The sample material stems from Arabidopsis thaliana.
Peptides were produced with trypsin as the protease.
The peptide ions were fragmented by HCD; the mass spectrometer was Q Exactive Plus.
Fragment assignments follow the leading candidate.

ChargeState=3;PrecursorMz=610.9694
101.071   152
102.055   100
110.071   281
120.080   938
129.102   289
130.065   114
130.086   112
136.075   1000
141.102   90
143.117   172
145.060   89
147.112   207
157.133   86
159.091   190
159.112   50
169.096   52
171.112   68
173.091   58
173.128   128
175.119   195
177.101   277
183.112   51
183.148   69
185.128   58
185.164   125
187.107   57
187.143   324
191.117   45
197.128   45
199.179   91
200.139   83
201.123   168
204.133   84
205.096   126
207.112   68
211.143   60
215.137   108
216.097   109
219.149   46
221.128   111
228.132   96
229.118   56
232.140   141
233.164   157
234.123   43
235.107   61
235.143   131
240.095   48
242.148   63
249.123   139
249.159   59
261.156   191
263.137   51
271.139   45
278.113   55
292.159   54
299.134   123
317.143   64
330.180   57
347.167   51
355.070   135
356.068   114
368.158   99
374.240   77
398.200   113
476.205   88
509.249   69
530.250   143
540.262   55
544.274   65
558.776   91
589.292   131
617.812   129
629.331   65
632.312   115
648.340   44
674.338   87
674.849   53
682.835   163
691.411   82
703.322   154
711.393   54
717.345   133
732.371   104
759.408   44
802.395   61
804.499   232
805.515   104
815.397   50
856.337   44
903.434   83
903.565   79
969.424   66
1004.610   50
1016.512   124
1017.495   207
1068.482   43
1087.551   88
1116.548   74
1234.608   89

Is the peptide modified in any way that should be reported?
No, none to report.

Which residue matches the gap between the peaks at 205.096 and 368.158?
gap=163.062; residue=tyrosine (Y); residue mass=163.063

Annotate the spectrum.
y1 at 175.119; y4 at 540.262; y5 at 703.322; y6 at 802.395; y7 at 903.434; y8 at 1017.495; y8(2+) at 509.249; y9 at 1116.548; y9(2+) at 558.776; y10(2+) at 632.312; y11(2+) at 682.835; y12(2+) at 732.371; b2 at 205.096; b3 at 368.158; a2 at 177.101; imm(H) at 110.071; imm(F) at 120.080; imm(Y) at 136.075

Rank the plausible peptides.
GFYVTFVNTVYNHNR (99%)